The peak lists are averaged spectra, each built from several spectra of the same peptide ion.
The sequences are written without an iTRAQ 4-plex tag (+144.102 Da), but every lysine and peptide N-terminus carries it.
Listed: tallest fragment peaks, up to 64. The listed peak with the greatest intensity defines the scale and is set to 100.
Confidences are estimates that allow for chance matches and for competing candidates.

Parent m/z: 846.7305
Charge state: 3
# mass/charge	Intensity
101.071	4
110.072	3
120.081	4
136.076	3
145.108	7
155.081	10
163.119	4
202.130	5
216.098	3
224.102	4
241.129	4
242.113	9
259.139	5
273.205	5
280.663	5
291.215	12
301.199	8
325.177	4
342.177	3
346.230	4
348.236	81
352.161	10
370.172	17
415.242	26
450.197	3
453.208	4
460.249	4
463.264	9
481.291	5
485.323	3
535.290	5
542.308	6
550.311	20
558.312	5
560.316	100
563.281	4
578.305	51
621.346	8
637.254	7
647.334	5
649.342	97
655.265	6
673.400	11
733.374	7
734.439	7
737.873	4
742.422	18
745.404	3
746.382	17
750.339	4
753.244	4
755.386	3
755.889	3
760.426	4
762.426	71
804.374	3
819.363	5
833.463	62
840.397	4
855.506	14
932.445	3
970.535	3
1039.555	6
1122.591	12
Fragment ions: y1 +K 291.215, y2 +G 348.236, y3 +D 463.264, y4 +P 560.316, y4(2+) 280.663, y5 +L 673.400, y6 +S[Phospho] 840.397, b1 +G 202.130, b2 +V 301.199, b3 +N 415.242, b4 +Y 578.305, b5 +A 649.342, b6 +L 762.426, b7 +A 833.463, y4-H2O 542.308, y6-H3PO4 742.422, y7-H3PO4 855.506, y14-H3PO4(2+) 804.374, b6-NH3 745.404, a2 273.205, a4 550.311, a5 621.346, a6 734.439, PG internal 155.081, imm. Q 101.071, imm. Y 136.076, cleaved tag 145.108
Ranked matches: {"GVNYALAPGS[Phospho]QTSDLS[Phospho]LPDGK": "45%", "GVNYALAPGSQTS[Phospho]DLS[Phospho]LPDGK": "35%", "GVNYALAPGSQT[Phospho]SDLS[Phospho]LPDGK": "15%"}
Organism: Mus musculus

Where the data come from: In terms of species, the sample is from Mus musculus. Peptides were fragmented with HCD.